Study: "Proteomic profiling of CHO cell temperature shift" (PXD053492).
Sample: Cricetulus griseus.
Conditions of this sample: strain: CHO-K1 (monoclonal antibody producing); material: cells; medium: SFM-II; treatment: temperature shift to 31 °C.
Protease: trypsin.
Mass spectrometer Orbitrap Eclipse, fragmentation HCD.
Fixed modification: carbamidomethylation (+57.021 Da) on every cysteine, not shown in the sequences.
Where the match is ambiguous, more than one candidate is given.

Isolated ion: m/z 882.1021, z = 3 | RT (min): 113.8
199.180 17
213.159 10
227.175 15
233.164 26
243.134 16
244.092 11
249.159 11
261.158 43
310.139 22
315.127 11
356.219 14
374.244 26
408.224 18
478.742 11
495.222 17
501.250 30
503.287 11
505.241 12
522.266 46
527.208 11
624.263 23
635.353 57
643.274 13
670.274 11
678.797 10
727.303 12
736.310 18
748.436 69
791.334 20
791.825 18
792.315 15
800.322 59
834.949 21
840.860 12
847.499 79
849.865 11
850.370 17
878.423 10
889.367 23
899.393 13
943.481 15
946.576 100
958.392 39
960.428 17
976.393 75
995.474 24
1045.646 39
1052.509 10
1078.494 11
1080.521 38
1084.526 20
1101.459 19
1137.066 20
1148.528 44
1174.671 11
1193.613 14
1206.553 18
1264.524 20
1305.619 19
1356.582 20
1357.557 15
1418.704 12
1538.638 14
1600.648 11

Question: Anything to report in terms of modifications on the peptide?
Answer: No.

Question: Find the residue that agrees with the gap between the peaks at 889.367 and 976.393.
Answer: The step is 87.026; serine (S) has residue mass 87.032 and matches it.

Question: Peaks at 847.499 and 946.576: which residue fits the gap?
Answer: The residue matching the gap of 99.077 is valine (V), residue mass 99.068.

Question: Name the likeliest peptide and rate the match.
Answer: IYSHDGTDSPPDANEVVVILNNFK - 0.99

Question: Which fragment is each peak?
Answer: 199.180 = int(IL-CO), 213.159 = int(VI), 227.175 = int(IL), 244.092 = int(NE), 249.159 = a2, 310.139 = int(PPD), 315.127 = int(ANE), 408.224 = y3, 495.222 = int(PPDAN), 501.250 = b4, 505.241 = y4-NH3, 522.266 = y4, 527.208 = int(PDANE), 624.263 = int(PPDANE), 635.353 = y5, 643.274 = b12++, 678.797 = b13++, 727.303 = b14-NH3++, 748.436 = y6, 791.334 = b15-H2O++, 791.825 = b15-NH3++, 800.322 = b15++, 834.949 = y15++, 840.860 = b16-H2O++, 847.499 = y7, 849.865 = b16++, 850.370 = b16++ M+1, 889.367 = b8, 899.393 = b17++, 946.576 = y8, 958.392 = b9-H2O, 976.393 = b9, 1045.646 = y9, 1174.671 = y10, 1356.582 = b13